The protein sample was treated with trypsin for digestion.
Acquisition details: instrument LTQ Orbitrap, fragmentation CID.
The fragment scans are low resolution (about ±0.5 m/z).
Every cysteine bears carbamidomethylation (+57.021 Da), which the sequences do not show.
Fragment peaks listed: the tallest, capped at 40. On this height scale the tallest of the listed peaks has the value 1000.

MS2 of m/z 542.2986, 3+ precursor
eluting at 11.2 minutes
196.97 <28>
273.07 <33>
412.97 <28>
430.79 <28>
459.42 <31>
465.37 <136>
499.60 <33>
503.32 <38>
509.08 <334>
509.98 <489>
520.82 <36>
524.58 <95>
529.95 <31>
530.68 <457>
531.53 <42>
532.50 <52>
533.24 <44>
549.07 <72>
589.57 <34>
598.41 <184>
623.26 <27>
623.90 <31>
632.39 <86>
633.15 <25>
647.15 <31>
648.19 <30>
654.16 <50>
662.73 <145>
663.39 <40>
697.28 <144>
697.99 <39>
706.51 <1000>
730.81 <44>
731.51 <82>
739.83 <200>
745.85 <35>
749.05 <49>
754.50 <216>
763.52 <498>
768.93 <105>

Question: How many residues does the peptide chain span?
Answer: Peptide length = 14 residues.

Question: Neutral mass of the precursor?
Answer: From (m/z − 1.00728) × 3 we get 1623.874 Da.

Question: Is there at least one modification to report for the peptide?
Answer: No.

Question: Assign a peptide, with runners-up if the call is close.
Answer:
#1 VNSEVVHINRDSKK: 99%

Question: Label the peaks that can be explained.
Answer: 273.07 a3 | 465.37 y12-H2O+++ | 549.07 y9++ | 598.41 y10++ | 632.39 b11++ | 662.73 y11++ | 706.51 y12++ | 739.83 b13++ | 754.50 y13-H2O++ | 763.52 y13++

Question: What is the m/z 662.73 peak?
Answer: It is y11++ at m/z 662.73: the last 11 residues (EVVHINRDSKK), charge 2+.

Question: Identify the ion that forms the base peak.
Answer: m/z 706.51 represents y12++, namely the last 12 residues (SEVVHINRDSKK), charge 2+.